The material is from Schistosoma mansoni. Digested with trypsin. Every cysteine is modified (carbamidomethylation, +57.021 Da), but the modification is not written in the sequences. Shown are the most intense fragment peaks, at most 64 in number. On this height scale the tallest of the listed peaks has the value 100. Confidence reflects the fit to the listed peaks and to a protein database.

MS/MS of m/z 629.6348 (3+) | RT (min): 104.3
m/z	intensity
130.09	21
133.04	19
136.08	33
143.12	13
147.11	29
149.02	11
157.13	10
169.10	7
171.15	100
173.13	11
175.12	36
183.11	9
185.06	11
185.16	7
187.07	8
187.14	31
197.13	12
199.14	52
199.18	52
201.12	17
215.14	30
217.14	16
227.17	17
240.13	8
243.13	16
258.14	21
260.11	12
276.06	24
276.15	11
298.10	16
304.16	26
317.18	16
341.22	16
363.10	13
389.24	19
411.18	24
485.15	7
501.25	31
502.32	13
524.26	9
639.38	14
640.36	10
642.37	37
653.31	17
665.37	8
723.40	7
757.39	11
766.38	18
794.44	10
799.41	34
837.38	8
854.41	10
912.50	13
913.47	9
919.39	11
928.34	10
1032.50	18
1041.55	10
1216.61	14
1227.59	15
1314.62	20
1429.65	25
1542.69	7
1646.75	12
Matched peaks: 130.09 is y1-NH3 | 133.04 is C(cam) immonium | 147.11 is y1 | 171.15 is a2 | 199.14 is b2 | 258.14 is y2-H2O | 276.15 is y2 | 363.10 is int CDS | 389.24 is y3 | 411.18 is int ICH | 502.32 is y4 | 524.26 is int ICHI | 639.38 is y5 | 799.41 is y6 | 912.50 is y7 | 1041.55 is y8 | 1227.59 is y10 | 1314.62 is y11 | 1429.65 is y12
Best match: VVVCDSGEEICHILEK (99%)
Elemental formula: C79H131N21O28S2; Precursor error: -4.7 ppm; Share of listed intensity explained: 39%; Bond coverage: 12 of 15; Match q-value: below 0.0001; Protein match: long-chain-fatty-acid--CoA ligase (A0A3Q0KV18); Organism: Schistosoma mansoni